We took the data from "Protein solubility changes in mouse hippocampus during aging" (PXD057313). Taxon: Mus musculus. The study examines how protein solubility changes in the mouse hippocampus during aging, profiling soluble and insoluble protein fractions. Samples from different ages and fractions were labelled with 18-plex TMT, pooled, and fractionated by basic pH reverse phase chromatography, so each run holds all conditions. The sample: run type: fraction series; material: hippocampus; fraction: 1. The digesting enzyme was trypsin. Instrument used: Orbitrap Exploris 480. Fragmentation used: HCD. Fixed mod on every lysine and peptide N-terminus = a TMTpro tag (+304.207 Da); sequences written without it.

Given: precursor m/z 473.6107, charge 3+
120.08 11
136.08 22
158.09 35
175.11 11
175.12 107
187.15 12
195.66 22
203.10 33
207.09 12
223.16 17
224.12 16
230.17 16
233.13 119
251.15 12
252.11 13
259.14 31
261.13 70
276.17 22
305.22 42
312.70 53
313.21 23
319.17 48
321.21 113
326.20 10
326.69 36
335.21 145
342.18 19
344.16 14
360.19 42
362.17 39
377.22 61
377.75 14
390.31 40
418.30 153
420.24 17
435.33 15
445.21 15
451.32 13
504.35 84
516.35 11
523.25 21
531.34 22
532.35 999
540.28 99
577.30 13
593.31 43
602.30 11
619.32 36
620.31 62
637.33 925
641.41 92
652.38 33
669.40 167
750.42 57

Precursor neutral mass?
The m/z less the proton mass (1.00728), all multiplied by 3, is 1417.810 Da.

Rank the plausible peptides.
INHLPYTTR
Certainty: high, 99%

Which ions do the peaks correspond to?
136.08 is immonium Y | 158.09 is y1-NH3 | 175.11 is internal TT-CO | 175.12 is y1 | 203.10 is internal TT | 223.16 is internal HL-CO | 224.12 is internal NH-CO | 233.13 is internal PY-CO | 251.15 is internal HL | 252.11 is internal NH | 259.14 is y2-NH3 | 261.13 is internal PY | 276.17 is y2 | 305.22 is whole tag | 319.17 is y5++ | 326.20 is b3-H2O++ | 326.69 is b3-NH3++ | 335.21 is b3++ | 344.16 is internal PYT-H2O | 360.19 is y3-NH3 | 362.17 is internal PYT | 377.22 is y3 | 390.31 is a1 | 418.30 is b1 | 504.35 is a2 | 523.25 is y4-NH3 | 532.35 is b2 | 540.28 is y4 | 619.32 is y5-H2O | 620.31 is y5-NH3 | 637.33 is y5 | 641.41 is a3 | 652.38 is b3-NH3 | 669.40 is b3 | 750.42 is y6

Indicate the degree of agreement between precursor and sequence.
Error in ppm: +7.1 (calculated m/z 473.6074).

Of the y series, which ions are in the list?
y1, y2, y3, y4, y5 and y6.

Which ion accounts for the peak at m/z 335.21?
m/z 335.21: b3++, the first 3 residues (INH), charge 2+.

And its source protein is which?
Transmembrane protein 177 (Tmem177, Q8BPE4), residues 286 to 294.